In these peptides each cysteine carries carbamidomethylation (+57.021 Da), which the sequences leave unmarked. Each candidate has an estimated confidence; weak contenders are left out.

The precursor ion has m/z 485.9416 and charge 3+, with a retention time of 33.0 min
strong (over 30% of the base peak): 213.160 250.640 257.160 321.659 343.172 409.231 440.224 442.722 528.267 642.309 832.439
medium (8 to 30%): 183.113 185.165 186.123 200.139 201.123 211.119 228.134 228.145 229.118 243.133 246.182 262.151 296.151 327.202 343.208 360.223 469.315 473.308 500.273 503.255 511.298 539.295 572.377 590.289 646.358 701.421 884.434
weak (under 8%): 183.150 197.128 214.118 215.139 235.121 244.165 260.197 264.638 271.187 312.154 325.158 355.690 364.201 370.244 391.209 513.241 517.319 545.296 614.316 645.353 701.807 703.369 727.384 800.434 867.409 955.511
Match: ARYHNIEVLNVK
ID confidence: high, 99%
Elemental formula: C65H106N20O18
Monoisotopic mass: 1454.7994 Da
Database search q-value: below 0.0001
Measured neutral mass: 1454.803 Da
Order not shown by the fragments: A1-R2, V11-K12
Marked peaks: y2 246.18, y3 360.22, y4 473.31, y5 572.38, y6 701.42, b2 228.15, b3 391.21, b4 528.27, b4²⁺ 264.64, b5 642.31, b5²⁺ 321.66, b7 884.43, b7²⁺ 442.72, b2-NH3 211.12, b7-NH3 867.41, b11-H2O²⁺ 646.36, a4 500.27, a5 614.32, internal VLN 327.20

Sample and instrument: The analysed material came from Leishmania mexicana MHOM/GT/2001/U1103. Conditions of this sample: strain: MHOM/GT/2001/U1103 Cas9 T7; material: flagellar skeletons (axonemes) of promastigotes; genotype: parental (Cas9 T7); extract: detergent- and salt-insoluble flagellar skeleton fraction. Digestion was done with trypsin. Instrument = Q Exactive; fragmentation = HCD.